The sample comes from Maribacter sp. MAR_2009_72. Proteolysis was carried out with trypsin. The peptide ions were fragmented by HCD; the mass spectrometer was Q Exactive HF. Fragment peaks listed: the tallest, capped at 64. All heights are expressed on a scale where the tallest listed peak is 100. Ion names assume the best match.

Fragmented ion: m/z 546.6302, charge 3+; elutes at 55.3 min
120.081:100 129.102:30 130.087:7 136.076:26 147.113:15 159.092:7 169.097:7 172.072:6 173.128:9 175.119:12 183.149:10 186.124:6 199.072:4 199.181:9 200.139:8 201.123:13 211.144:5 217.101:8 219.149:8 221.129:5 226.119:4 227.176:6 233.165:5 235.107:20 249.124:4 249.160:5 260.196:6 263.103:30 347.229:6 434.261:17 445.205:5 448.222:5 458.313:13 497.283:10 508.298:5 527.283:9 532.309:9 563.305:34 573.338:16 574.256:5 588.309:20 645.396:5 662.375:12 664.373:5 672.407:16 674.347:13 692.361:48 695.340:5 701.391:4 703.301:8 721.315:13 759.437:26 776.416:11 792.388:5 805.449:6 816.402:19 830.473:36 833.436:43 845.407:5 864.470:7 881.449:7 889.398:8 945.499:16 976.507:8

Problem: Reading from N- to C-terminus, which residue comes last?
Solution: K, that is, lysine.

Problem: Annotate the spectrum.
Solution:
147.113 → y1
260.196 → y2
347.229 → y3
434.261 → y4
563.305 → y5
662.375 → y6
776.416 → y7
833.436 → y8
692.361 → b6
805.449 → b7
976.507 → b9
129.102 → y1-18
130.087 → y1-17
527.283 → b5-18
674.347 → b6-18
172.072 → int. GN
173.128 → int. SL-28
201.123 → int. SL
235.107 → int. SF
120.081 → imm. F

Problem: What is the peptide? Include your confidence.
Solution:
1. KSLESFLGNVESSLK (almost certain)